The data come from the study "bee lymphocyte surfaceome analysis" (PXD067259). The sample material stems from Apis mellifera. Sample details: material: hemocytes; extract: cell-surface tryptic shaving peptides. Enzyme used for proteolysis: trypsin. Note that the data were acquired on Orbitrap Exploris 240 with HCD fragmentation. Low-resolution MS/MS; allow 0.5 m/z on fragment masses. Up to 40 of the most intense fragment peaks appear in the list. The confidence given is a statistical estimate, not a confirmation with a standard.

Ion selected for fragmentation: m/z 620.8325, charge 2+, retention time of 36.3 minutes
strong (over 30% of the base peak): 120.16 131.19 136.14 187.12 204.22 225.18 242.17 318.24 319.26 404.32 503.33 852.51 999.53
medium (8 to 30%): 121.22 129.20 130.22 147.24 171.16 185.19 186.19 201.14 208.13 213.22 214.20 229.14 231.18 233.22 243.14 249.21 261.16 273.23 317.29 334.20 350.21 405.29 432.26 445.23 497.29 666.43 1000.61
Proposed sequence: LQFGEYVSLGK
Probability: 0.99
Elemental formula: C58H89N13O17; Matched intensity: 54%; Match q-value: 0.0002; Order not shown by the fragments: L1-Q2, G4-E5
Annotation: 120.16 = Imm-F, 129.20 = y1-H2O, 136.14 = Imm-Y, 147.24 = y1, 187.12 = y2-NH3, 204.22 = y2, 225.18 = b2-NH3, 242.17 = b2, 317.29 = y3, 404.32 = y4, 405.29 = y4 13C, 503.33 = y5, 666.43 = y6, 852.51 = y8, 999.53 = y9, 1000.61 = y9 13C